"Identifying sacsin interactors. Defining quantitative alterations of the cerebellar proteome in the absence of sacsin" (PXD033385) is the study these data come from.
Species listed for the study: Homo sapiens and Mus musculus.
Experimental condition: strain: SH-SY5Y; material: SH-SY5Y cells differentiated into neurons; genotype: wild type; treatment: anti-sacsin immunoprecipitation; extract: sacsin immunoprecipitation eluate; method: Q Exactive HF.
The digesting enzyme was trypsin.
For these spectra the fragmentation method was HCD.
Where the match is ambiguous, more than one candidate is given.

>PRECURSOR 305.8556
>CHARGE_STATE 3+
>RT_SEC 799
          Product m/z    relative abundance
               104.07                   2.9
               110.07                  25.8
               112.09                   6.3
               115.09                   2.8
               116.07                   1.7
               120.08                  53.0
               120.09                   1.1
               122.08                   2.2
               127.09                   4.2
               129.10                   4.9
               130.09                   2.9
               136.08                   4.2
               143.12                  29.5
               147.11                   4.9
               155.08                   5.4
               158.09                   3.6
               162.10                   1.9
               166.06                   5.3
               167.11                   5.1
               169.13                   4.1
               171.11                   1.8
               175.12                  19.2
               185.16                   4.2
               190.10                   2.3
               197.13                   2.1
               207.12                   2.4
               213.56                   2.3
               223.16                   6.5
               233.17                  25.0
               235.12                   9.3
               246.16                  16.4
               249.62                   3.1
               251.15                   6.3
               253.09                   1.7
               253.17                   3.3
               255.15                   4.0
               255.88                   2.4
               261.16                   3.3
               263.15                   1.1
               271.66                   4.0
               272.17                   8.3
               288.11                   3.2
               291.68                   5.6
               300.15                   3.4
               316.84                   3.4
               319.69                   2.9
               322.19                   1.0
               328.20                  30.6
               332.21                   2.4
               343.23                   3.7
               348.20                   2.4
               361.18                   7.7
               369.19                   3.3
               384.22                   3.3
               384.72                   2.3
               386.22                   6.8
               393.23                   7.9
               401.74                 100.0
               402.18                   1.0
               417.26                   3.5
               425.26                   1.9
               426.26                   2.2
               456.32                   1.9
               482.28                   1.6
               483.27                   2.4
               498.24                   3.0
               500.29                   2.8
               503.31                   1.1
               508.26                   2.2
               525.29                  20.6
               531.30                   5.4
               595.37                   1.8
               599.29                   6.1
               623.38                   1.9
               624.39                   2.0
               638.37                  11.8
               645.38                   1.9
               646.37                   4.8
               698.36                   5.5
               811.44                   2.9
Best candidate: IFIRNPR (prob. 99%)
Modified residues: none; Formula: C42H70N14O9; Intensity explained: 55%; Bonds covered: 6 of 6; Neutral mass: 914.545 Da
Fragment annotation: immonium R-NH3 = 112.09, immonium F = 120.08, y(1)-NH3 = 158.09, y(1) = 175.12, a(2) = 233.17, y(2)-NH3 = 255.15, b(2) = 261.16, y(4)-NH3^2+ = 263.15, y(4)^2+ = 271.66, y(2) = 272.17, y(5)-NH3^2+ = 319.69, y(5)^2+ = 328.20, y(3)-NH3 = 369.19, y(3) = 386.22, y(6)-NH3^2+ = 393.23, y(6)^2+ = 401.74, FIR internal = 417.26, y(4)-NH3 = 525.29, FIRN internal = 531.30, y(5)-NH3 = 638.37